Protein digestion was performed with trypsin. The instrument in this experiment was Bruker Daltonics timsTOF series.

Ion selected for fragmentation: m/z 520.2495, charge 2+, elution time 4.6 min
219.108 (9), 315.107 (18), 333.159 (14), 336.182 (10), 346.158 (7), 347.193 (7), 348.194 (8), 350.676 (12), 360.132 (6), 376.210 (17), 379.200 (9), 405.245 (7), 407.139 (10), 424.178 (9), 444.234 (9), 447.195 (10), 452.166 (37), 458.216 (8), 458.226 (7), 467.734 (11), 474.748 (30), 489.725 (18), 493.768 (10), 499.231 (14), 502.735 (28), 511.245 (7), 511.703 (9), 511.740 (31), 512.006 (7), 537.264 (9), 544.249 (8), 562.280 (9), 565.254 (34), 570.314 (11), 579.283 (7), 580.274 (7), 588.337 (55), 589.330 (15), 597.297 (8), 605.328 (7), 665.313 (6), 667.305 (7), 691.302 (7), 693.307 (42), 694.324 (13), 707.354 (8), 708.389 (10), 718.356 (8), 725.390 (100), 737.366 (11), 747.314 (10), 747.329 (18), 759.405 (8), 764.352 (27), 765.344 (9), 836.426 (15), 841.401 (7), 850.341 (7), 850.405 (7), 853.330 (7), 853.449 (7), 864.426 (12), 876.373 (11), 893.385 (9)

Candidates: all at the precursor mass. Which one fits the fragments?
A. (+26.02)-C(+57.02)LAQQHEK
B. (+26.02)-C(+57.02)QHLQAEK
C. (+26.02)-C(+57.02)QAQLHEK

Option B, (+26.02)-C(+57.02)QHLQAEK. Matches (b and y ions) = 5 for A, 11 for B and 6 for C.

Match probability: 90%
Peak assignments: y3 347.193 | y5 588.337 | y6 725.390 | y7 853.449 | b2 315.107 | b3 452.166 | b4 565.254 | b5 693.307 | b6 764.352 | b7 893.385 | b7++ 447.195 | y4-NH3 458.226 | y5-H2O 570.314 | y7-NH3 836.426 | b6-NH3 747.329 | b7-NH3 876.373 | a3 424.178 | a5 665.313 | prec-H2O++ 511.245 | prec-NH3++ 511.740